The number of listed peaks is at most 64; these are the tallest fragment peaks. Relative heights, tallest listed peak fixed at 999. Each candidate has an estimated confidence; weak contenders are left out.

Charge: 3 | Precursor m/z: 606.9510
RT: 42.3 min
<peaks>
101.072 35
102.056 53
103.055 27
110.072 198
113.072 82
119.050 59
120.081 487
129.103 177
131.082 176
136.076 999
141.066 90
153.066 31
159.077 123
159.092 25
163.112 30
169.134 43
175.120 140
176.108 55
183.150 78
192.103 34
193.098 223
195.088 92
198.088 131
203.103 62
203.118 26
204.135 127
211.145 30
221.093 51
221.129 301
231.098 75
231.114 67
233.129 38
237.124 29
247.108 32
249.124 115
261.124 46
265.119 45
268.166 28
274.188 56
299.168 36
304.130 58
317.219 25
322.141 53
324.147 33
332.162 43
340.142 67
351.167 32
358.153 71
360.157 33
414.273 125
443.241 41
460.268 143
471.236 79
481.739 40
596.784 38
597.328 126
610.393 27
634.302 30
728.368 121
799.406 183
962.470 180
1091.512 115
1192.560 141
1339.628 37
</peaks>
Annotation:
  136.076 imm Y
  120.081 imm F
  221.129 int(TF-CO)
  193.098 int(GY-CO)
  110.072 imm H
  799.406 y6
  962.470 y7
  131.082 a2
  460.268 y3
  1192.560 y9
  175.120 y1
  198.088 b3-H2O
  597.328 y4
  159.077 b2
  728.368 y5
  1091.512 y8
  249.124 int(TF)
  141.066 b2-H2O
  231.098 int(TE)
  340.142 int(AMH)
  231.114 int(TF-H2O)
  203.103 int(TE-CO)
  304.130 int(GYT-H2O)
  274.188 y2
  322.141 int(GYT)
  102.056 imm E
  221.093 int(GY)
  265.119 int(YT)
  443.241 y3-NH3
  481.739 y7 2+
  596.784 y9 2+
  1339.628 y10
  299.168 y4 2+
  324.147 int(HW)
  247.108 int(YT-H2O)
  237.124 int(YT-CO)
  159.092 imm W
Match: ASGYTFTEYAMHWVR
Conf.: very strong
Alternatives: nothing close
Modified residues: none
Elemental formula: C84H115N21O23S
Calculated monoisotopic mass: 1817.8195 Da
Precursor error: +6.4 ppm
Intensity explained: 77%
Bond coverage: 11 of 14
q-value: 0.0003
Source protein: Ig-like domain-containing protein (A0A3Q2H306)
Protein positions: 24-38
Taxon: Equus caballus
Order not fixed by the main ion series: A1-S2, G3-T5

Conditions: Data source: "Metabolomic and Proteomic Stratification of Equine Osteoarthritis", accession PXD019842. Species of origin: Equus caballus. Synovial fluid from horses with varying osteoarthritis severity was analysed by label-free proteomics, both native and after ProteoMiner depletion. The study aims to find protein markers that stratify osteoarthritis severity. Recorded for this sample: material: synovial fluid; extract: native (no depletion). The proteins underwent trypsin digestion. The mass spectrometer used for acquisition was Q Exactive.